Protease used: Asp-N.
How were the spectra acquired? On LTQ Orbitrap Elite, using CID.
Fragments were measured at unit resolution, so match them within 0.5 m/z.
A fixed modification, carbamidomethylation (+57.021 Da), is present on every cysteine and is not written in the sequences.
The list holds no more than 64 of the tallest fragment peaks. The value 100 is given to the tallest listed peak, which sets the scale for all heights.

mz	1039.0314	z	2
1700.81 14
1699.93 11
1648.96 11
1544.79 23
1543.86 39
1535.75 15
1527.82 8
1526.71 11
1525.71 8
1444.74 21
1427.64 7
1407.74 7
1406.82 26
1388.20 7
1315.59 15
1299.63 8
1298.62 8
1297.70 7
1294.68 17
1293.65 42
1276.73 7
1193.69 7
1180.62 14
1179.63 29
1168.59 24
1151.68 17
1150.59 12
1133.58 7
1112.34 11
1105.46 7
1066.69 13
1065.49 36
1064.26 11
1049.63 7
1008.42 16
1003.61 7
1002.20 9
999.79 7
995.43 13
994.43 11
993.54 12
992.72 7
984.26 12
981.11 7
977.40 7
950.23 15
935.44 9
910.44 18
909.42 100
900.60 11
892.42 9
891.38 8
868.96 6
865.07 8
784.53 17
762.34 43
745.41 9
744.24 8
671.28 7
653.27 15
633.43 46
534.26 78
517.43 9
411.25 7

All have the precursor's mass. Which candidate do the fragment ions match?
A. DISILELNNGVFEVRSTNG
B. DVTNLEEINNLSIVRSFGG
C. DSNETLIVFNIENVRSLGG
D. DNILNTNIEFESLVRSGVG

A, namely DISILELNNGVFEVRSTNG. Match counts for b and y ions: 19 for A, 4 for B, 3 for C and 4 for D.

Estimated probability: 99%
Ions assigned: b(4)-H2O 411.25; y(5) 534.26; y(6) 633.43; b(6)-H2O 653.27; b(6) 671.28; y(7)-H2O 744.24; y(7)-NH3 745.41; y(7) 762.34; b(7) 784.53; y(8)-H2O 891.38; y(8)-NH3 892.42; y(8) 909.42; y(8) iso1 910.44; b(9)-NH3 995.43; y(9) 1008.42; y(10) 1065.49; b(11)-H2O 1150.59; b(11)-NH3 1151.68; b(11) 1168.59; y(11) 1179.63; y(11) iso1 1180.62; y(12)-NH3 1276.73; y(12) 1293.65; y(12) iso1 1294.68; b(12)-H2O 1297.70; b(12)-NH3 1298.62; b(12) 1315.59; y(13) 1406.82; y(13) iso1 1407.74; b(13)-NH3 1427.64; b(13) 1444.74; b(14)-H2O 1525.71; b(14)-NH3 1526.71; b(14)-NH3 iso1 1527.82; y(14) 1535.75; b(14) 1543.86; b(14) iso1 1544.79; y(15) 1648.96; b(15) 1699.93; b(15) iso1 1700.81